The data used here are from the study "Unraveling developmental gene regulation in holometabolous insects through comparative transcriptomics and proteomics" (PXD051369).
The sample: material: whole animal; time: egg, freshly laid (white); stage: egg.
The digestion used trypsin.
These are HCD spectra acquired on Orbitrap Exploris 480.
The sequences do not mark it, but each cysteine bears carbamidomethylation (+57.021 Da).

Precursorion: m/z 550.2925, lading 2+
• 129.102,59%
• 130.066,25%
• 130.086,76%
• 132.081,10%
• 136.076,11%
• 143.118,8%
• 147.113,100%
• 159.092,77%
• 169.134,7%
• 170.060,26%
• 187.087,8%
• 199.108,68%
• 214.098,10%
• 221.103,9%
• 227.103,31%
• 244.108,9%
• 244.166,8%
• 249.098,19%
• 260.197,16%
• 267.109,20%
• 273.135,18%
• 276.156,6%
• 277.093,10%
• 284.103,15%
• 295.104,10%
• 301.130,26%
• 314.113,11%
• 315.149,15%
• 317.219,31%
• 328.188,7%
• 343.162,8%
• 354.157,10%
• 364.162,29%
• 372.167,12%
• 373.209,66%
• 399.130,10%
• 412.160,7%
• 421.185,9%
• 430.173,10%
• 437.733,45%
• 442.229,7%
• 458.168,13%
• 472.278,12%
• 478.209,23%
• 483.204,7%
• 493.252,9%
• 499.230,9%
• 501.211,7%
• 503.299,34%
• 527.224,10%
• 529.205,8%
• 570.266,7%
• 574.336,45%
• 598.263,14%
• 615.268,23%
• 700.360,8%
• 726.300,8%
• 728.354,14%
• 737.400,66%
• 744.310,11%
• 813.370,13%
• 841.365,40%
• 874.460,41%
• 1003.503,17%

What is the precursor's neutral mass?
1098.570 Da = 2 × (m/z − 1.00728).

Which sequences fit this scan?
WNDLVVPEK (confidence 99%)

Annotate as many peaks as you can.
* 147.113 = y1
* 159.092 = imm(W)
* 130.086 = y1-17
* 373.209 = y3
* 129.102 = y1-18
* 301.130 = b2
* 273.135 = a2
* 284.103 = b2-17
* 472.278 = y4
* 399.130 = b3-17
* 343.162 = int(NDL)
* 442.229 = int(NDLV)
* 328.188 = int(DLV)
* 276.156 = y2